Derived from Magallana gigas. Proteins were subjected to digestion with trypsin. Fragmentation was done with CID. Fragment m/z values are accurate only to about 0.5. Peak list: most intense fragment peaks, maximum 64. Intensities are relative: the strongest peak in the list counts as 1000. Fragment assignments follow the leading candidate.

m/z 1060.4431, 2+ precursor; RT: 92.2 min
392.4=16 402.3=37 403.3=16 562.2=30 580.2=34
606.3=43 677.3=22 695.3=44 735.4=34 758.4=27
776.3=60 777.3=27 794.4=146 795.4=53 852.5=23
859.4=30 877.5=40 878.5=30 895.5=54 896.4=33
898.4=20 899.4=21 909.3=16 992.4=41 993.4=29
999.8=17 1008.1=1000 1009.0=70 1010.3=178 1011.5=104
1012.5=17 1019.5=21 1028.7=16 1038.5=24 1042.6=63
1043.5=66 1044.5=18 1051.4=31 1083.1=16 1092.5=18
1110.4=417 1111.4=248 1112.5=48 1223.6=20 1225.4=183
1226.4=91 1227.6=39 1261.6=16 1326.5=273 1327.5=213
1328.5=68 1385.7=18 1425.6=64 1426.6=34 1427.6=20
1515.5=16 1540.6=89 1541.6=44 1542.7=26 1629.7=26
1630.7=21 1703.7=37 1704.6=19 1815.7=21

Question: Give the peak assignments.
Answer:
mz,ion
606.3,y6
735.4,y7
898.4,y8
1110.4,y10
1225.4,y11
1326.5,y12
1425.6,y13
1540.6,y14
1703.7,y15
852.5,y15^2
580.2,b5
695.3,b6
794.4,b7
895.5,b8
1010.3,b9
1629.7,b14
1815.7,b16
562.2,b5-H2O
677.3,b6-H2O
776.3,b7-H2O
877.5,b8-H2O
992.4,b9-H2O
1051.4,prec-H2O^2
777.3,b7-H2O isotope
795.4,b7 isotope
896.4,b8 isotope
993.4,b9-H2O isotope
1011.5,b9 isotope
1111.4,y10 isotope
1226.4,y11 isotope
1327.5,y12 isotope
1426.6,y13 isotope
1541.6,y14 isotope
1630.7,b14 isotope
1704.6,y15 isotope

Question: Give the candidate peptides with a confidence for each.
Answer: TSDLYDVTDPDYEDADGTK (99%)